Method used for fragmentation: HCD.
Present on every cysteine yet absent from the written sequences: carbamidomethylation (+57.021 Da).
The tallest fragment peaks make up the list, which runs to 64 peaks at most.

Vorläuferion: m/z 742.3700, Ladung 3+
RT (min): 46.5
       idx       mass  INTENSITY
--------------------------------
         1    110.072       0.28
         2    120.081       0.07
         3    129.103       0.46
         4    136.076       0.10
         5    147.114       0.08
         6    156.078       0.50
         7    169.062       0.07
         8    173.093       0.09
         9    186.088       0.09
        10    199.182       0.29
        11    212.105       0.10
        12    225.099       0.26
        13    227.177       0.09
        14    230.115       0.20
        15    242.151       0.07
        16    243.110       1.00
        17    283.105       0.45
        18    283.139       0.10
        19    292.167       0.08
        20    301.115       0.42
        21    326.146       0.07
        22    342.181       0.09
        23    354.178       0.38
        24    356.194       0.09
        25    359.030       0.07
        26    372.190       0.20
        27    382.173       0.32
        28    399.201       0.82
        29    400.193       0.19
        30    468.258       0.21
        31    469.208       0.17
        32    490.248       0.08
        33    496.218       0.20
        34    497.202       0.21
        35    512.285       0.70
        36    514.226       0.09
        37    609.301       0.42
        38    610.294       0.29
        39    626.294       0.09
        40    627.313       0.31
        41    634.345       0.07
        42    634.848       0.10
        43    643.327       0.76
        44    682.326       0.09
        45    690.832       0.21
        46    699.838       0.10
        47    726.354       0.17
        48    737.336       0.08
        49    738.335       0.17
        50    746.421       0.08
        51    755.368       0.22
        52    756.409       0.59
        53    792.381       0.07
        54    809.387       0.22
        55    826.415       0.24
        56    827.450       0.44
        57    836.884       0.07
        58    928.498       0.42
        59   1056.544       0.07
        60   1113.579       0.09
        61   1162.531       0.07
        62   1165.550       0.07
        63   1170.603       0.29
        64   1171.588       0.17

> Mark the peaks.
156.078 -> y1; 243.110 -> y2; 342.181 -> y3; 399.201 -> y4; 512.285 -> y5; 643.327 -> y6; 756.409 -> y7; 827.450 -> y8; 928.498 -> y9; 1113.579 -> y11; 1170.603 -> y12; 301.115 -> b3; 514.226 -> b5; 627.313 -> b6; 755.368 -> b7; 826.415 -> b8; 225.099 -> y2-H2O; 169.062 -> b2-H2O; 283.105 -> b3-H2O; 382.173 -> b4-H2O; 496.218 -> b5-H2O; 497.202 -> b5-NH3; 609.301 -> b6-H2O; 809.387 -> b8-NH3; 173.093 -> int. AT; 186.088 -> int. QG; 212.105 -> int. TQ-H2O; 230.115 -> int. TQ; 242.151 -> int. IQ; 356.194 -> int. NIQ; 110.072 -> imm H

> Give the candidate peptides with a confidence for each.
EGNVNIQATQGGQTALMLGVSH (highly likely)